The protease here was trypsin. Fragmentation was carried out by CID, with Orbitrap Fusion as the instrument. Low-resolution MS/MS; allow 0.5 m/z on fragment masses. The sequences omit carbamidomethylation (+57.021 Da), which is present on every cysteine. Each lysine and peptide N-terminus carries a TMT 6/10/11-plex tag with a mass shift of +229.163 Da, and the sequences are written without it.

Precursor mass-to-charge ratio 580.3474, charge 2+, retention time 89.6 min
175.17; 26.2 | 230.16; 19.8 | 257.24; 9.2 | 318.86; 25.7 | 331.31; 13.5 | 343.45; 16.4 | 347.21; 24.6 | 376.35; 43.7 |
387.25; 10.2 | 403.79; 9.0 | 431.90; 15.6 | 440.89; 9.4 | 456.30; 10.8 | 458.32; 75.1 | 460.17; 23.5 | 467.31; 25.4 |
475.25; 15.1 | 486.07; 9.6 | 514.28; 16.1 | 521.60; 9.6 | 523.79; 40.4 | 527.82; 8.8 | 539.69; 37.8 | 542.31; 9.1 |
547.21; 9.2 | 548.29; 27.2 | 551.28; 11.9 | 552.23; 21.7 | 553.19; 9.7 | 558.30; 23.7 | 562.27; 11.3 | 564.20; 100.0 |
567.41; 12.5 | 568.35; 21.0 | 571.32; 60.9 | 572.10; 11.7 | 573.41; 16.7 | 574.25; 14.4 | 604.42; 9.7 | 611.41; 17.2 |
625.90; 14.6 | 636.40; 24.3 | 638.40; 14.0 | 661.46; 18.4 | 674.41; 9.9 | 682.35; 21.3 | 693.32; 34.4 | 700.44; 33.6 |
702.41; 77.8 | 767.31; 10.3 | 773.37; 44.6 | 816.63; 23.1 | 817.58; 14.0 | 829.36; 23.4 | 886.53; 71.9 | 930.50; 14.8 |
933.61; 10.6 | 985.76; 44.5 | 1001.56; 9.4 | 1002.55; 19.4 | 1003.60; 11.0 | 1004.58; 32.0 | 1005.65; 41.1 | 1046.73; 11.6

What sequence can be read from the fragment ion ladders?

The precursor at m/z 580.3474, charge 2+, has a neutral mass of 1158.680 Da.

The y ions, taken from the C-terminus, build up from water plus a proton (19.018):
y1 175.17: +156.15 = R
y3 387.25: +212.08 = possibly D + P, or L/I + V (order not shown)
y4 458.32: +71.07 = A
y6 700.44: +242.12 = possibly E + L/I, or N + Q (order not shown)
y7 829.36: +128.92 = E
From the end of the y ladder to the whole peptide (MH+): 330.33 = T with the terminal +229.16

b ladder, starting at 1.007 for a proton, read from the N-terminus:
b1 331.31: +330.30 = T with the terminal +229.16
b2 460.17: +128.86 = E
b3 573.41: +113.24 = L/I
b4 702.41: +129.00 = E
b5 773.37: +70.96 = A
b6 886.53: +113.16 = L/I
Remaining mass between the last b ion and MH+ - H2O: 255.15 = possibly R + V (order not shown)

Between the cleavages of b 886.53 and y 175.17, by the precursor mass: 98.99 = V

This spectrum was matched to TEIEALVR, which has a computed mass of 1158.681 Da. Note that the steps do not separate L from I.

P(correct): 99%
Identified fragments: 175.17 y1 +R, 387.25 y3 +LV, 458.32 y4 +A, 700.44 y6 +IE, 829.36 y7 +E, 331.31 b1 +T, 460.17 b2 +E, 573.41 b3 +I, 702.41 b4 +E, 773.37 b5 +A, 886.53 b6 +L, 674.41 a4, 571.32 p-H2O(2+)